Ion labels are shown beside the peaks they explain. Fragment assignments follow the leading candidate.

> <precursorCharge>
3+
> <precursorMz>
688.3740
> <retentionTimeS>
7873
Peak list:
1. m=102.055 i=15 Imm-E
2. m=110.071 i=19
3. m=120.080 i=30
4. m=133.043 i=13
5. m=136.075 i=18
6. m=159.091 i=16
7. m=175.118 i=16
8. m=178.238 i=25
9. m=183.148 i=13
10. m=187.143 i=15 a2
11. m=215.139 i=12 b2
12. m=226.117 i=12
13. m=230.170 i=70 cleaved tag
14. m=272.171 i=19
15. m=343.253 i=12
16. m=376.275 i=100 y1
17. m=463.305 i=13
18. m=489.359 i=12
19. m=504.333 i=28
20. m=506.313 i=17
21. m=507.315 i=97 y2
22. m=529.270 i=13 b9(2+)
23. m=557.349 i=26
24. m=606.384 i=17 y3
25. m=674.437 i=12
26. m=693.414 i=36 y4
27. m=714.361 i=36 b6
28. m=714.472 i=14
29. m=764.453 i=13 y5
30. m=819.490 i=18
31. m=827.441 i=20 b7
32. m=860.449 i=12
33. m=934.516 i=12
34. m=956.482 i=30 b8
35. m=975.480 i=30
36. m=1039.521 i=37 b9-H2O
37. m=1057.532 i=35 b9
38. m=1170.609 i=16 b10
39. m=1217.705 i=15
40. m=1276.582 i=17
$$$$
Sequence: TIRPMDIETIEASVMK(tmt) - 99%
Elemental formula: C86[13C]4H156N21[15N]O28S2 | Calculated monoisotopic mass: 2062.1005 Da | Error: -0.2 ppm | Share of listed intensity explained: 57% | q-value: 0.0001 | Protein's organism: Felis catus | Residues the ladder does not order: T1-I2, R3-D6

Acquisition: Species sampled: Felis catus. Sample details: material: kidney cortex. Cleaved with trypsin. For these measurements the instrument was Orbitrap Fusion Lumos.